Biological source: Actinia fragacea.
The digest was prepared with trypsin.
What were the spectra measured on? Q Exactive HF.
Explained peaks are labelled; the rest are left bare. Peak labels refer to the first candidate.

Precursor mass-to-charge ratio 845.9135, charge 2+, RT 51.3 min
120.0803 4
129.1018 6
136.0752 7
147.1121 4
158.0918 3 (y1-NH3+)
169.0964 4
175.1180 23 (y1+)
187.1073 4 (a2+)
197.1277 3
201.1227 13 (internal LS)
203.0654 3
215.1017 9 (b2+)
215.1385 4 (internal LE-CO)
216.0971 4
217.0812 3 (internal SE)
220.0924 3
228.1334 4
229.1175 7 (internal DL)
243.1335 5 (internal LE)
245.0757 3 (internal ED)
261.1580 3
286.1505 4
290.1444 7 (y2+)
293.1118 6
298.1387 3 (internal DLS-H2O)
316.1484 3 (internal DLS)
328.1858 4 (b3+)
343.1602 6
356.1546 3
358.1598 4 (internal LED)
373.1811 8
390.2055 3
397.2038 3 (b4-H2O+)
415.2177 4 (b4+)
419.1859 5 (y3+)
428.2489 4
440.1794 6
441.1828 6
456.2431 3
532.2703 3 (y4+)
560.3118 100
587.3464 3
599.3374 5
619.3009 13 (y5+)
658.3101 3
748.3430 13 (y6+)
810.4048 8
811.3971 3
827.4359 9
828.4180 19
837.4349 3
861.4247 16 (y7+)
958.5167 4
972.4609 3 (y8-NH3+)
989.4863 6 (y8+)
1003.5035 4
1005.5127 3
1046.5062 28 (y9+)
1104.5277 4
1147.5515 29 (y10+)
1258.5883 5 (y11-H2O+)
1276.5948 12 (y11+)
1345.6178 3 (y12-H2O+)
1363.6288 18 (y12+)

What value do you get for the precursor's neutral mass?
1689.812 Da, obtained as 2 × (m/z − 1.00728).

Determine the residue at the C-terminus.
R, arginine.

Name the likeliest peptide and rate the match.
VDLSETGQLESLEDR
Conf.: 99%
Lower-ranked matches: none found

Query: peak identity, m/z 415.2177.
The annotation at m/z 415.2177 is b4+, which stands for the first 4 residues (VDLS), charge 1+.

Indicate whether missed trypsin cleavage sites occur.
No.